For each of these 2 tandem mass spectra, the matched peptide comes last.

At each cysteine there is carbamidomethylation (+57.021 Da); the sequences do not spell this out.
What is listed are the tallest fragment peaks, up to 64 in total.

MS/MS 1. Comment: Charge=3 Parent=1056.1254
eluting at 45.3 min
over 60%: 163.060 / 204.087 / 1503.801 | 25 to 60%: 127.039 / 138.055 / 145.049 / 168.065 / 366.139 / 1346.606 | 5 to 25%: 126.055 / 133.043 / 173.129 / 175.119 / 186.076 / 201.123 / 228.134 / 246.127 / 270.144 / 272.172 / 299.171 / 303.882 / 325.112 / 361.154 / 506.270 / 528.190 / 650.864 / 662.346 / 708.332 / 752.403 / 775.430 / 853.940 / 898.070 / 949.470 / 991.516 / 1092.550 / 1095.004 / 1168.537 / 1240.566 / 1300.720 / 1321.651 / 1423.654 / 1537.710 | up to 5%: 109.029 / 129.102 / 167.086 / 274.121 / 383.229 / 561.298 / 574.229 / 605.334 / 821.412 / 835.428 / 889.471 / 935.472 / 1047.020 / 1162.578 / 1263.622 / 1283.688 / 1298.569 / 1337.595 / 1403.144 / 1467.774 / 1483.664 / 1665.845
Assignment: LNAIN[+1864.6342]ITSALDR via the M+1 peak
Probability: 90%
Other candidates: none
Elemental formula: C125H213N19O74
Matched intensity: 47%
Backbone bonds with an ion: 7 of 11
Species: Homo sapiens
Order not fixed by the main ion series: L1-N2, S8-D11
Fragment annotation:
138.06 ox HexNAc fragment
168.07 ox HexNAc-2H2O
175.12 y1
186.08 ox HexNAc-H2O
204.09 ox HexNAc
228.13 b2
299.17 b3
366.14 ox HexHexNAc
528.19 ox Hex2HexNAc
561.30 y5
650.86 Y0++
662.35 y6
752.40 Y1++
775.43 y7
853.94 Y2++
889.47 y8
1300.72 Y0
1503.80 Y1

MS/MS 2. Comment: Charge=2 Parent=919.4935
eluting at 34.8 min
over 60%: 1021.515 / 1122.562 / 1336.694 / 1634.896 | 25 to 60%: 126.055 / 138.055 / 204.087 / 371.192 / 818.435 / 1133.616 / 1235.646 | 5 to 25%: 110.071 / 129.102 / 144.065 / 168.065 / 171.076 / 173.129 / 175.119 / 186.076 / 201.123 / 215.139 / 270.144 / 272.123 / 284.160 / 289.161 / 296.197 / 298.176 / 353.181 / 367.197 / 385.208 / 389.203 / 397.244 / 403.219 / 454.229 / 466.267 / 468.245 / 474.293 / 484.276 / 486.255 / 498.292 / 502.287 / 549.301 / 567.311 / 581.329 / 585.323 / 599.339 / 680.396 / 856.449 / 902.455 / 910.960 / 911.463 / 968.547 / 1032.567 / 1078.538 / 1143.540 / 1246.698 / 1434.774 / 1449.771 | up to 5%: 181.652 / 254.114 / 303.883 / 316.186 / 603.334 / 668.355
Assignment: VTSTITITPVTTSSAR and O-linked sugar of composition HexNAc1 (+203.079 Da), position not fixed by the fragments
Probability: 90%
Other candidates: none
Fragment annotation:
138.06 ox HexNAc fragment
144.07 ox HexNAc fragment
168.07 ox HexNAc-2H2O
173.13 a2
175.12 y1
186.08 ox HexNAc-H2O
201.12 b2
204.09 ox HexNAc
215.14 internal TI
270.14 b3-H2O
298.18 internal TPV
316.19 internal TIT
371.19 b4-H2O
389.20 b4
403.22 internal TSTI
474.29 a5
484.28 b5-H2O
486.26 internal PVTTS
502.29 b5
567.31 y11++
585.32 b6-H2O
603.33 b6
818.44 y8
902.46 y9-NH3
1032.57 y10
1133.62 y11
1246.70 y12
1434.77 y14
1634.90 Y0

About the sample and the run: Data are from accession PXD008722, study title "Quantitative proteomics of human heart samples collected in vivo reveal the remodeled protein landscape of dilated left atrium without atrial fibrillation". Source organism: Homo sapiens. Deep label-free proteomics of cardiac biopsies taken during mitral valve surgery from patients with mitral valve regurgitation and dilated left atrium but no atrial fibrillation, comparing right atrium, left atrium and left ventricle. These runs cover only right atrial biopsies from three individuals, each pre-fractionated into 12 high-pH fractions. The sample: material: right atrium biopsy; clinical group: mitral valve regurgitation; fraction: 10. Protease for the digest: trypsin. Fragmentation: HCD; instrument: Q Exactive.